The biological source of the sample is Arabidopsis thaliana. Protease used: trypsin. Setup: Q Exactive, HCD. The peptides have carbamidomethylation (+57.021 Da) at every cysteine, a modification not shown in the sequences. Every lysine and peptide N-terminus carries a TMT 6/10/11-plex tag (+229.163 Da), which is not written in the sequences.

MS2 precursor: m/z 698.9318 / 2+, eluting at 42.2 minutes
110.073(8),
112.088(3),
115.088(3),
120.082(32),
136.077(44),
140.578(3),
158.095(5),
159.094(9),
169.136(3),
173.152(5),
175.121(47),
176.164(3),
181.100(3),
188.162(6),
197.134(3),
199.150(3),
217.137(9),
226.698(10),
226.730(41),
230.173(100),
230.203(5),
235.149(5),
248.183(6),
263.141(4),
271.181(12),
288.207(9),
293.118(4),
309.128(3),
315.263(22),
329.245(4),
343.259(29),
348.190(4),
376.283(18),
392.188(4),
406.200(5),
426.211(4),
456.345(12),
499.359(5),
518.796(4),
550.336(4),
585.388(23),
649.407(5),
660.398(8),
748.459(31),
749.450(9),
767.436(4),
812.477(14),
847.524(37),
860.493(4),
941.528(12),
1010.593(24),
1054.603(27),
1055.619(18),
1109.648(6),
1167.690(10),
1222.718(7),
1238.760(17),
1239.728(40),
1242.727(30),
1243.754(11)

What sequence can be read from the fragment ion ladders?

The precursor m/z of 698.9318 at charge 2+ translates to a neutral mass of 1395.849 Da.

y series from the C-terminal end, starting value H2O + H+ (19.018):
y1 175.121: +156.103 = R
y2 288.207: +113.086 = L/I
y4 550.336: +262.129 = a gap consistent with V + Y
y5 649.407: +99.071 = V
y6 812.477: +163.070 = Y
y7 941.528: +129.051 = E
y8 1054.603: +113.075 = L/I
Spacing between the final y ion and MH+: 342.25 = L/I with the terminal +229.16

b ladder as read from the N-terminus, with a proton (1.007) as the base:
b1 343.259: +342.252 = L/I with the terminal +229.16
b2 456.345: +113.086 = L/I
b3 585.388: +129.043 = E
b4 748.459: +163.071 = Y
b5 847.524: +99.065 = V
b6 1010.593: +163.069 = Y
b7 1109.648: +99.055 = V
b8 1222.718: +113.070 = L/I
The whole peptide (MH+ - H2O) lies 156.13 above the last b ion, matching R

Assigned peptide IIEYVYVLR, theoretical mass 1395.833 Da. The ladders do not distinguish L from I.

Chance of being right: 99%
Peak annotations:
mz,ion
230.173,intact tag
175.121,y1
136.077,imm Y
847.524,b5
748.459,b4
343.259,b1
1054.603,y8
1010.593,b6
585.388,b3
315.263,a1
1055.619,y8 iso1
812.477,y6
271.181,y2-NH3
456.345,b2
941.528,y7
288.207,y2
1222.718,b8
1109.648,b7
235.149,YV-CO internal
406.200,IEY internal
158.095,y1-NH3
649.407,y5
518.796,y8-H2O++
550.336,y4
426.211,YVY internal
263.141,YV internal
293.118,EY internal
392.188,EYV internal
112.088,imm R-NH3